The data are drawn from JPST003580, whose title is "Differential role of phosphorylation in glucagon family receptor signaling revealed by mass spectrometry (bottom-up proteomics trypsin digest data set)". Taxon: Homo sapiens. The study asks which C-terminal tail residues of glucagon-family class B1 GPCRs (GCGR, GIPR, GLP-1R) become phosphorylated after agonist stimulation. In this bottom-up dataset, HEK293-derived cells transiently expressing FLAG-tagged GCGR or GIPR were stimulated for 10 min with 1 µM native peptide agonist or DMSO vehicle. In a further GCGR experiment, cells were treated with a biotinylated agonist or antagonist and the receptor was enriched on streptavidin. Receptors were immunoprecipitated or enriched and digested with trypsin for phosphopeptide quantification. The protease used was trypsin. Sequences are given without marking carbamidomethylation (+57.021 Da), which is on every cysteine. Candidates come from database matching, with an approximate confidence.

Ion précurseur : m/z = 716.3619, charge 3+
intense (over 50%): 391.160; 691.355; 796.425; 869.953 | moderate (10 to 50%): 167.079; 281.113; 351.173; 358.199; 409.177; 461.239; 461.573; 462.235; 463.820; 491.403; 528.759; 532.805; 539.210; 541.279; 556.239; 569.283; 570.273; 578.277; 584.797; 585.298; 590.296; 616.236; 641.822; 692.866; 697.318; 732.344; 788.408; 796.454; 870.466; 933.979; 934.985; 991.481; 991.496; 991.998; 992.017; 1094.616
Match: NVHFAYPARPEVPIFQDF, probability 99%
Mass error: +0.1 ppm
Matched intensity: 58%
From protein: ATP-binding cassette sub-family B member 10, mitochondrial (ABCB10, Q9NRK6)
Location: 496-513
Measured neutral mass: 2146.064 Da
Assigned peaks: y2 (281.113) | b3 (351.173) | y3-H2O (391.160) | y3 (409.177) | y4-NH3 (539.210) | y4 (556.239) | b5 (569.283) | b11^2 (641.822) | b12^2 (691.355) | b6 (732.344) | b14^2 (796.425) | b15^2 (869.953) | b16^2 (933.979) | b17^2 (991.496) | b17^2+i (991.998)